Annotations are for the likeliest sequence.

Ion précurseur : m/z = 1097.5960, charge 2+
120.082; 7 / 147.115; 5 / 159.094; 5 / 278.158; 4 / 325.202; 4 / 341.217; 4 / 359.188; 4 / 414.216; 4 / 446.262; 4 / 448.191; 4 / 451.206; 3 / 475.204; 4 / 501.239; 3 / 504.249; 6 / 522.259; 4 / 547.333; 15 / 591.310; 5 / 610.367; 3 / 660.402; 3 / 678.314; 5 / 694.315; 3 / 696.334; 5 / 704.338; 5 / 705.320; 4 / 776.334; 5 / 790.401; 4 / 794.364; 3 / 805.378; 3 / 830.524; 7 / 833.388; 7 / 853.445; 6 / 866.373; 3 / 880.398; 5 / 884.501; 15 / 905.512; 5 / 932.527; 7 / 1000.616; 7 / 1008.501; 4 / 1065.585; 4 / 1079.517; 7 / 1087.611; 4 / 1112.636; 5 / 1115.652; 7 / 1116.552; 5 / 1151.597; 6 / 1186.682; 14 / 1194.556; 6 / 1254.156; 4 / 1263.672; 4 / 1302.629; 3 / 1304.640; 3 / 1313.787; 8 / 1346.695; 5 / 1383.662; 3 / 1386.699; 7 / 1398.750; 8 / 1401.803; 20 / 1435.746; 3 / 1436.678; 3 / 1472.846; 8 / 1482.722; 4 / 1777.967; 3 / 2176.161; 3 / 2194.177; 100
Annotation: {"147.115": "y1 +K", "278.158": "y2 +M", "547.333": "y5 +GVL", "660.402": "y6 +I", "830.524": "y8 +AV", "1000.616": "y10 +GL", "1115.652": "y11 +D", "1186.682": "y12 +A", "1401.803": "y14 +SK", "1472.846": "y15 +A", "522.259": "b5", "880.398": "b9", "1008.501": "b10 +K", "1079.517": "b11 +A", "1194.556": "b12 +D", "504.249": "b5-H2O", "704.338": "b7-H2O", "2194.177": "prec", "341.217": "GLAV internal"}
Candidate: YSSLAEAASKADGLAVIGVLMK
Match confidence: very high, 99%
Mods: none
Backbone bonds with an ion: 12 of 21
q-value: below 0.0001
Protein match: Carbonic anhydrase 1 (CA1, P00915)
Location: 129-150
Taxon: Homo sapiens
Neutral mass: 2193.177 Da
Order not fixed by the main ion series: Y1-A5, E6-A7, G13-L14, A15-V16, G18-L20

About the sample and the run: Organisms in this study: Homo sapiens and Trypanosoma cruzi cruzi. The protein sample was treated with trypsin for digestion. The measurements were made on TripleTOF 6600.